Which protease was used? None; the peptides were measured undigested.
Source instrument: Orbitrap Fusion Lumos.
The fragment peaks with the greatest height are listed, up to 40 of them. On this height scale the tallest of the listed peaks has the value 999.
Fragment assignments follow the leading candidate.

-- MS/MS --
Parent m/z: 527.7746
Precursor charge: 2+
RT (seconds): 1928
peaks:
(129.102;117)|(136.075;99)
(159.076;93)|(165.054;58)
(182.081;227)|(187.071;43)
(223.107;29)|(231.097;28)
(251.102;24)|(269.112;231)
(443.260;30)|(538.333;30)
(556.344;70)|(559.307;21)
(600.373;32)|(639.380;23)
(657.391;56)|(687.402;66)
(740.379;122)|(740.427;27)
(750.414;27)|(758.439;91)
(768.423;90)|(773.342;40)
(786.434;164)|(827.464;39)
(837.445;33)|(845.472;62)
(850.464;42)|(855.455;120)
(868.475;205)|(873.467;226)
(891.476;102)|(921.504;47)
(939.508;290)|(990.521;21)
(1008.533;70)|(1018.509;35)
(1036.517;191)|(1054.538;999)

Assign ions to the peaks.
136.075 Imm-Y, 159.076 a(2)+, 182.081 y(1)+, 187.071 b(2)+, 231.097 internal TE, 251.102 y(2)-H2O+, 269.112 y(2)+, 443.260 b(4)+, 538.333 b(5)-H2O+, 556.344 b(5)+, 639.380 b(6)-H2O+, 657.391 b(6)+, 740.379 y(6)+, 758.439 a(7)+, 768.423 b(7)-H2O+, 786.434 b(7)+, 845.472 a(8)+, 850.464 y(7)-H2O+, 855.455 b(8)-H2O+, 868.475 y(7)+, 873.467 b(8)+, 921.504 y(8)-H2O+, 939.508 y(8)+, 1054.538 parent+

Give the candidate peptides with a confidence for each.
- DAKKLTESY | 99%